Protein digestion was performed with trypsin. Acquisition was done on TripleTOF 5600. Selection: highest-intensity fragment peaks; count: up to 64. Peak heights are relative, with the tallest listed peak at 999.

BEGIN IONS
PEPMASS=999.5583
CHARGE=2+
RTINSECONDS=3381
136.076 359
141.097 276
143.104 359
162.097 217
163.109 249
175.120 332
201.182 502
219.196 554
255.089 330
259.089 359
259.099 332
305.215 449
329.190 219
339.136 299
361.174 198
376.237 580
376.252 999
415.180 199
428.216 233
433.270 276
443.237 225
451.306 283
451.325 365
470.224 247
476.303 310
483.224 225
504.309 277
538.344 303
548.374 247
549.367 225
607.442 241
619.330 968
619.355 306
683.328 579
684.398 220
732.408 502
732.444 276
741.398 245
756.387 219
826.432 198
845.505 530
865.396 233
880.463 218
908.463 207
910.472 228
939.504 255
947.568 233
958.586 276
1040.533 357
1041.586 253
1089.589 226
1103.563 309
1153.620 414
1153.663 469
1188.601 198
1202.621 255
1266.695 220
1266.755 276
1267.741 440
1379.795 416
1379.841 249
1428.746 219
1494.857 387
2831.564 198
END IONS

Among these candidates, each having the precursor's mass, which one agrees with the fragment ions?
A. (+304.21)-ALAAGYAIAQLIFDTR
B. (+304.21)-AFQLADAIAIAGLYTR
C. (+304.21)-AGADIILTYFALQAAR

The answer is (+304.21)-AGADIILTYFALQAAR, option C.

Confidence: 0.99
Fragment matches: [(136.076, "imm Y"), (175.120, "y1"), (305.215, "cleaved tag"), (376.252, "b1"), (428.216, "y4-NH3"), (433.270, "b2"), (476.303, "a3"), (483.224, "internal-TYFA"), (504.309, "b3"), (619.330, "b4"), (732.408, "b5"), (845.505, "b6"), (939.504, "y8"), (958.586, "b7"), (1040.533, "y9"), (1041.586, "b8-H2O"), (1153.620, "y10"), (1266.695, "y11"), (1379.795, "y12"), (1494.857, "y13")]